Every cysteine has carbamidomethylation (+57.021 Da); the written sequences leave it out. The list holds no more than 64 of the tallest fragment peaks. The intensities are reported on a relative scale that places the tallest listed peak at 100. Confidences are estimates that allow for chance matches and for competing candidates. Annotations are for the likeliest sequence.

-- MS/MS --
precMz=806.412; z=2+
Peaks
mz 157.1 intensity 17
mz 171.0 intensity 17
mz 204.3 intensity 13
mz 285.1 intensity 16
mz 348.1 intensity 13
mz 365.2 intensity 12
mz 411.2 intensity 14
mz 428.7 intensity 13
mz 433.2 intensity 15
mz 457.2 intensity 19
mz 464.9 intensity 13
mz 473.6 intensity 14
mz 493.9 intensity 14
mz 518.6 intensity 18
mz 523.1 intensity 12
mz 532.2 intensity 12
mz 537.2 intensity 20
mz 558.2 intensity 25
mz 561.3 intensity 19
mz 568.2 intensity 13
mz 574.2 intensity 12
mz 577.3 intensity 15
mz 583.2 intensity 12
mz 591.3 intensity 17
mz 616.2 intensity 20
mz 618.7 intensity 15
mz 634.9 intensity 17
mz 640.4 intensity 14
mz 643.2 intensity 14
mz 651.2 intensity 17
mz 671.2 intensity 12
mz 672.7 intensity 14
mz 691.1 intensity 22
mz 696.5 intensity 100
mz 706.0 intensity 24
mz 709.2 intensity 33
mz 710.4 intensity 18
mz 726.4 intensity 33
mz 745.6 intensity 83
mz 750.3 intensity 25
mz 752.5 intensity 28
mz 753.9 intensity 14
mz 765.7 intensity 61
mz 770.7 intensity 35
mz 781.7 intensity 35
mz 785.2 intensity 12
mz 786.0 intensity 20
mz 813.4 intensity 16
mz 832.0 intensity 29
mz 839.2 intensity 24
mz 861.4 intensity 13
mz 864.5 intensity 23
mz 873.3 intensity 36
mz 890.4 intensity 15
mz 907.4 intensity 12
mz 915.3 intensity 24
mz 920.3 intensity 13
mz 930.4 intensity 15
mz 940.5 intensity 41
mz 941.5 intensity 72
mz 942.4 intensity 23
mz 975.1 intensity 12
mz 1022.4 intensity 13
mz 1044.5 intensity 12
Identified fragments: {"940.5": "y9", "157.1": "y1-H2O"}
Putative IDs:
1) EKGDELPPGANMVVR (prob. 60%)

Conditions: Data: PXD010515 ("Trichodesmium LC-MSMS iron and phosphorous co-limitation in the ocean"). Origin (species): Trichodesmium erythraeum IMS101. Sample conditions: strain: IMS101. The peptides result from digestion with trypsin. Data were collected on Orbitrap Fusion. Low-resolution MS/MS; allow 0.5 m/z on fragment masses.